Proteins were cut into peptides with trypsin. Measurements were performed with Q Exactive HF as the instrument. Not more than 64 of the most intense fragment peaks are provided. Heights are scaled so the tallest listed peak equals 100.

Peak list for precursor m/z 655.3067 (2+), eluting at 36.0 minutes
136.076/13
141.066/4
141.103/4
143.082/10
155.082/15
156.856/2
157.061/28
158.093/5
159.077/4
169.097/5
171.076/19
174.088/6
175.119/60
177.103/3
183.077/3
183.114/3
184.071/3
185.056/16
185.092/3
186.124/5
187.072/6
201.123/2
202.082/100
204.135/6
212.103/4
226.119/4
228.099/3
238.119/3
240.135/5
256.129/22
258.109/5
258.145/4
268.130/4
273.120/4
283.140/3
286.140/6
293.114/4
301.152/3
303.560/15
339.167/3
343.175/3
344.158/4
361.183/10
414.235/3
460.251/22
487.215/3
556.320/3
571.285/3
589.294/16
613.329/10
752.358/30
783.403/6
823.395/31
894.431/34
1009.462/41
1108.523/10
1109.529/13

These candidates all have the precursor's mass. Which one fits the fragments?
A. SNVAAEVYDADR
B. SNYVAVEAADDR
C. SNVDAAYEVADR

Answer: C
Matched b and y ion counts: 6 for A, 3 for B and 12 for C.

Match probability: 0.99
Fragment assignments:
- 136.076: immonium Y
- 143.082: int. AA
- 158.093: y1-NH3
- 159.077: int. DA-CO
- 174.088: a2
- 175.119: y1
- 184.071: b2-H2O
- 185.056: b2-NH3
- 187.072: int. DA
- 202.082: b2
- 258.109: int. DAA
- 273.120: y2-NH3
- 283.140: b3-H2O
- 286.140: int. VDA
- 293.114: int. YE
- 301.152: b3
- 343.175: y3-H2O
- 344.158: y3-NH3
- 361.183: y3
- 460.251: y4
- 487.215: b5
- 571.285: y5-H2O
- 589.294: y5
- 752.358: y6
- 823.395: y7
- 894.431: y8
- 1009.462: y9
- 1108.523: y10
- 1109.529: y10 iso1